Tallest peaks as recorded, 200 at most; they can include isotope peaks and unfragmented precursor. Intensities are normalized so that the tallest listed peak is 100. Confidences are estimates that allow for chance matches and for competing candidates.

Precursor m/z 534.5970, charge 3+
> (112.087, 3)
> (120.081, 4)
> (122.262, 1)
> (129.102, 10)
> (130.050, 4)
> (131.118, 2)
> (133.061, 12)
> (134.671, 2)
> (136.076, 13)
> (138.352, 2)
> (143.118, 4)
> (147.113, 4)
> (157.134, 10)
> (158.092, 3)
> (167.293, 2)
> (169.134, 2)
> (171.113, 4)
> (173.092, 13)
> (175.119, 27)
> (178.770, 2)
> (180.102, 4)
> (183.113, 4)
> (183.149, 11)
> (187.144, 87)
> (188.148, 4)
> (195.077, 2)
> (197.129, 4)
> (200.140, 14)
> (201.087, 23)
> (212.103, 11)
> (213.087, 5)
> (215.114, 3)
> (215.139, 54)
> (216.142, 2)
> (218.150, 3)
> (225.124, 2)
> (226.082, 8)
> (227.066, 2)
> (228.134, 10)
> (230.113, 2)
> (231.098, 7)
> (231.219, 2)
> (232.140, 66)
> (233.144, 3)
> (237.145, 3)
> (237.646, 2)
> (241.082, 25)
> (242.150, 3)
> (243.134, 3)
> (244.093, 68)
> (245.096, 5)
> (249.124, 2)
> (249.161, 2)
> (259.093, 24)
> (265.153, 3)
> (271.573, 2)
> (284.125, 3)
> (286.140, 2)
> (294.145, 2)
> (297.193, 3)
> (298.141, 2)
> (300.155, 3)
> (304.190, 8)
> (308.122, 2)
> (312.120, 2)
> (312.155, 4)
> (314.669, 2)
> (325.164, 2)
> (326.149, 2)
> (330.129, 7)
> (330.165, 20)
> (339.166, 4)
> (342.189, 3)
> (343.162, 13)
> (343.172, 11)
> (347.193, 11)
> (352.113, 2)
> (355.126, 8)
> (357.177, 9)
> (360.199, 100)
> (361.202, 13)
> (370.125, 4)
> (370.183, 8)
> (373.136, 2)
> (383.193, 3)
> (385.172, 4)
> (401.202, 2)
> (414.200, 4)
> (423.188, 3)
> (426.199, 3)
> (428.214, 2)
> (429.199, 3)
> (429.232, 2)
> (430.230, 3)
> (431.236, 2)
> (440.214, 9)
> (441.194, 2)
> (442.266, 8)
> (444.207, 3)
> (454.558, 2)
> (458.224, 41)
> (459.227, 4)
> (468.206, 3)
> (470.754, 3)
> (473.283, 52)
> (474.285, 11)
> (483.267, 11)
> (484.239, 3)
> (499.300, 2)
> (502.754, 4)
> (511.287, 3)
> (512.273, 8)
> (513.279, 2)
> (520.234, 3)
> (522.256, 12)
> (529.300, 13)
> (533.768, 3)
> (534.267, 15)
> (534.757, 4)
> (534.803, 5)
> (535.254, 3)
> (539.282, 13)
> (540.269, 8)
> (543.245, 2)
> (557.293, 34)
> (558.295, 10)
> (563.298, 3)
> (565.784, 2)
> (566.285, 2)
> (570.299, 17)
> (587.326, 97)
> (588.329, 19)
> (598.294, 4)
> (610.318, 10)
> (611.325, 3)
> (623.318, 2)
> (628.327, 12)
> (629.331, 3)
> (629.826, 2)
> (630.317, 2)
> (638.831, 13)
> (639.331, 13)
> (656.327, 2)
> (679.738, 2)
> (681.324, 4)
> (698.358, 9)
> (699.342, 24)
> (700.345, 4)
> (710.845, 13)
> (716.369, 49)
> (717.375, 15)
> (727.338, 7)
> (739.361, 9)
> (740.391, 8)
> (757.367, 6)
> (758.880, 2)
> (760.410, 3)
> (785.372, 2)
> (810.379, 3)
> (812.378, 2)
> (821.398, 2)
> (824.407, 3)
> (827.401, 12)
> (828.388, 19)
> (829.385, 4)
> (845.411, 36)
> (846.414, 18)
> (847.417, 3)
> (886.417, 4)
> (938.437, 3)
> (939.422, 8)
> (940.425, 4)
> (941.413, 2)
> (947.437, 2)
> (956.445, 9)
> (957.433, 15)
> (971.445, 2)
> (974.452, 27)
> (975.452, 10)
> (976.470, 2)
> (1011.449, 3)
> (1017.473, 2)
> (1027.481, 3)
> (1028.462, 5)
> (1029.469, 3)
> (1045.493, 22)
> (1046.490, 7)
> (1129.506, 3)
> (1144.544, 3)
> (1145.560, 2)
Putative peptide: TLDQVAEEENLQGR
Reliability: 0.99
Mods: none
Chemical formula: C65H108N20O27
Theoretical neutral mass: 1600.7693 Da
Mass error: -0.1 ppm
Cleavages seen: 12 of 13
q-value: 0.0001
Protein match: Slr0907 protein (slr0907, Q55374)
Fragment annotation:
imm R-NH3 112.09
VA-CO internal 143.12
y1-NH3 158.09
VA internal 171.11
AE-CO internal 173.09
y1 175.12
a2 187.14
a2 iso1 188.15
b2-H2O 197.13
QV-CO internal 200.14
AE internal 201.09
y2-NH3 215.11
b2 215.14
b2 iso1 216.14
QV internal 228.13
EE-CO internal 231.10
y2 232.14
y2 iso1 233.14
y4++ 237.15
EE-H2O internal 241.08
LQ internal 242.15
DQ internal 244.09
DQ internal iso1 245.10
EE internal 259.09
VAE internal 300.16
AEE-H2O internal 312.12
b3-H2O 312.16
AEE internal 330.13
b3 330.17
y3-H2O 342.19
DQV internal 343.16
y3-NH3 343.17
EEN-H2O internal 355.13
LDQ internal 357.18
y3 360.20
y3 iso1 361.20
EEN internal 373.14
y7-H2O++ 414.20
QVAE internal 428.21
VAEE internal 429.20
a4 430.23
b4-H2O 440.21
b4-NH3 441.19
b4 458.22
b4 iso1 459.23
y4 473.28
y4 iso1 474.29
a5 529.30
b5-H2O 539.28
b5-NH3 540.27
b5 557.29
b5 iso1 558.30
y5-NH3 570.30
y5 587.33
y5 iso1 588.33
b6-H2O 610.32
b6-H2O iso1 611.33
b6 628.33
b6 iso1 629.33
y6-H2O 698.36
y6-NH3 699.34
y6-NH3 iso1 700.35
y6 716.37
y6 iso1 717.38
b7-H2O 739.36
b7 757.37
y7-H2O 827.40
y7-NH3 828.39
y7-NH3 iso1 829.39
y7 845.41
y7 iso1 846.41
y7 iso2 847.42
b8 886.42
y8-H2O 956.45
y8-NH3 957.43
y8 974.45
y8 iso1 975.45
y9-H2O 1027.48
y9-NH3 1028.46
y9-NH3 iso1 1029.47
y9 1045.49
y9 iso1 1046.49
b10 1129.51

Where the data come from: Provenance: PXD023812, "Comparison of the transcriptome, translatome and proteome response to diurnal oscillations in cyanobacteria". Biological source: Synechocystis sp. PCC 6803 substr. GT-I. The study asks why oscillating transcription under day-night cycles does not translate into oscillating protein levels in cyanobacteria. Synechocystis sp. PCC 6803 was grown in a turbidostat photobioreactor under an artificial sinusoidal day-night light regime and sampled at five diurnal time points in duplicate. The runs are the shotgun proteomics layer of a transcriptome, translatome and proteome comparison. Sample conditions: strain: PCC 6803 substrain GT-I; material: cells; medium: BG-11; setting: turbidostat photobioreactor, artificial day-night light regime, 7% CO2. The protein sample was treated with trypsin for digestion. Run on Q Exactive HF, fragmented with HCD.